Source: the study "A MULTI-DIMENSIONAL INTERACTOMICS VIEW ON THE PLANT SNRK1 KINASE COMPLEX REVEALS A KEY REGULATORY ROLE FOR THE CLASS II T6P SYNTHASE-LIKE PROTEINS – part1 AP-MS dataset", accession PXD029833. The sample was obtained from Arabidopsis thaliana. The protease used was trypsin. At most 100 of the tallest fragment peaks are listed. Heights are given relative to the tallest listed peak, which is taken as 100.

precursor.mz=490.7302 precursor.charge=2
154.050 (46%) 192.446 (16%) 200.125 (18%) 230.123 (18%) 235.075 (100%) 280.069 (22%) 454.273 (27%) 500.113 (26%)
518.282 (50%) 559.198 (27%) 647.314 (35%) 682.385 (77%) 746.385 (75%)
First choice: SM(ox)VEPVM(ox)R [very likely]
Mods: oxidation on M2 and oxidation on M7
Elemental formula: C39H69N11O14S2
Calculated monoisotopic mass: 979.4467 Da
Mass error: -0.9 ppm
Bonds covered: 3 of 7
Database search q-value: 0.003
Order not shown by the fragments: S1-M2, P5-R8
Ion assignments:
- 518.282: y(4)
- 647.314: y(5)
- 746.385: y(6)
- 235.075: b(2)
- 682.385: y(6)-CH4SO